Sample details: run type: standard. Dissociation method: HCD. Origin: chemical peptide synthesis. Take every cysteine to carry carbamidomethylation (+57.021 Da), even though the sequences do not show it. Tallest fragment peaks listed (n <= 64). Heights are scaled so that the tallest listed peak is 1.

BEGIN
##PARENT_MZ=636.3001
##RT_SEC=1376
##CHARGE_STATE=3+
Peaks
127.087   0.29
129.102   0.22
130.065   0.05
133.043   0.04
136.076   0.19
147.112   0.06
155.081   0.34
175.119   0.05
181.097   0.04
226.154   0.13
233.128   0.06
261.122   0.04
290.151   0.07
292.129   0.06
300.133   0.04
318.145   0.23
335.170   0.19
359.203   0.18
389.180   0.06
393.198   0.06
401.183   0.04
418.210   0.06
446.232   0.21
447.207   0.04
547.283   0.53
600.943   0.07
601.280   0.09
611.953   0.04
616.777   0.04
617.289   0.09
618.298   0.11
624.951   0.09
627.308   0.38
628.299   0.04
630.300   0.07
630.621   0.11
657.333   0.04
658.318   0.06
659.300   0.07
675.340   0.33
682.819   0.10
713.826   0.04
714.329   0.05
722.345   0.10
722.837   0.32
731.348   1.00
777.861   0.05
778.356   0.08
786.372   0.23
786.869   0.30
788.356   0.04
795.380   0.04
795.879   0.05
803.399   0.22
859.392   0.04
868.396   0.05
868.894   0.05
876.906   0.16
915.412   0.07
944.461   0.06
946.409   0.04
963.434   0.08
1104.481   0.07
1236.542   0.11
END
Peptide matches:
1. GPYQPKSWCQQTSPSR - secure, 99%
Chemical formula: C82H123N25O26S
Theoretical neutral mass: 1905.8792 Da
Explained intensity: 77%
Backbone bonds with an ion: 13 of 15
Neutral mass: 1905.878 Da
Residues whose order the peaks leave open: S7-W8, P14-S15
Assignments:
175.119  y1
359.203  y3
446.232  y4
547.283  y5
675.340  y6
803.399  y7
963.434  y8
1236.542  y10
682.819  y11++
731.348  y12++
795.380  y13++
876.906  y14++
617.289  y15+++
155.081  b2
318.145  b3
944.461  b8
1104.481  b9
616.777  b10++
657.333  y6-H2O
658.318  y6-NH3
786.372  y7-NH3
393.198  y7-H2O++
946.409  y8-NH3
722.345  y12-H2O++
722.837  y12-NH3++
786.869  y13-NH3++
868.396  y14-NH3++
300.133  b3-H2O
127.087  a2
290.151  a3
630.300  parent-H2O+++
630.621  parent-NH3+++
226.154  internal-PK
233.128  internal-PY-CO
261.122  internal-PY
292.129  internal-YQ
389.180  internal-PYQ
659.300  internal-PKSWC
133.043  imm. C(cam)
136.076  imm. Y
795.879  y13++ isotope
868.894  y14-NH3++ isotope